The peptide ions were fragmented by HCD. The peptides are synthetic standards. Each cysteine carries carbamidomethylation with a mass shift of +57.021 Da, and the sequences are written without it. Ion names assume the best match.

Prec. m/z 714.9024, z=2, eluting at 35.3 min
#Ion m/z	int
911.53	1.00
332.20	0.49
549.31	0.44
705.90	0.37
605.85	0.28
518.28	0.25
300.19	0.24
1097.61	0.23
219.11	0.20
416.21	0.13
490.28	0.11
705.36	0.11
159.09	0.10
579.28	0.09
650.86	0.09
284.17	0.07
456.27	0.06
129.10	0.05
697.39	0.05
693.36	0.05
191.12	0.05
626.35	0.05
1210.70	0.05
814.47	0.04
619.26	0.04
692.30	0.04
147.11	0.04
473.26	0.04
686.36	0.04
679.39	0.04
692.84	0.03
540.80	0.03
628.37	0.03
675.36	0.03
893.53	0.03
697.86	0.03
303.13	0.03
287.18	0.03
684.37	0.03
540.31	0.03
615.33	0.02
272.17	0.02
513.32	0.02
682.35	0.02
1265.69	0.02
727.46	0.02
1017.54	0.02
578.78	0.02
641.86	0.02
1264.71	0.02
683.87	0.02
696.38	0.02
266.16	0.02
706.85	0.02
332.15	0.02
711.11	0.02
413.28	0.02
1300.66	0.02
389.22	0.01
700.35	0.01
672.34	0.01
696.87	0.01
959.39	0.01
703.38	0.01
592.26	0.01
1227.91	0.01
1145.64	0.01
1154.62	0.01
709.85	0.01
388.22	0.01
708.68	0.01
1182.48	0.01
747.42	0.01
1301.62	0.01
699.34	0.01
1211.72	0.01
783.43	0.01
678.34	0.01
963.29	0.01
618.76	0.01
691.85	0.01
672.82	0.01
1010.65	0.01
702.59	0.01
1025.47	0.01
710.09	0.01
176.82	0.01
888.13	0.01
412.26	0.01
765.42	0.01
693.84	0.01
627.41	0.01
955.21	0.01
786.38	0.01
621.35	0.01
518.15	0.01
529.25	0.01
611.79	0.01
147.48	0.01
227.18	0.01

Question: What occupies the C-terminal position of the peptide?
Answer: Lysine [K].

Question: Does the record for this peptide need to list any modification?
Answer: No, none to report.

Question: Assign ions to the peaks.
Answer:
147.11  y(1) +K
284.17  y(2) +H
412.26  y(3) +K
513.32  y(4) +T
727.46  y(6) +TL
814.47  y(7) +S
911.53  y(8) +P
456.27  y(8) 2+
1097.61  y(9) +W
549.31  y(9) 2+
1210.70  y(10) +I
605.85  y(10) 2+
679.39  y(11) 2+ +F
219.11  b(2) +AF
332.20  b(3) +I
518.28  b(4) +W
615.33  b(5) +P
1017.54  b(9)
1145.64  b(10) +K
641.86  b(11) 2+ +H
129.10  y(1)-H2O
266.16  y(2)-H2O
893.53  y(8)-H2O
540.31  y(9)-H2O 2+
540.80  y(9)-NH3 2+
191.12  a(2)
490.28  a(4)
705.90  precursor-H2O 2+
628.37  PSTLTK internal
159.09  W immonium

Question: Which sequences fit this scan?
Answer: AFIWPSTLTKHK - 0.99

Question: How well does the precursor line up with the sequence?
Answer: Computed m/z 714.9035, giving -1.6 ppm error.

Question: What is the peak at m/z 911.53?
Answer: It is y(8) at m/z 911.53: the last 8 residues (PSTLTKHK), charge 1+.

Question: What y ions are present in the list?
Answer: y1, y2, y3, y4, y6, y7, y8, y9, y10 and y11.

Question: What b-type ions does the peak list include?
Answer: b2, b3, b4, b5, b9, b10 and b11.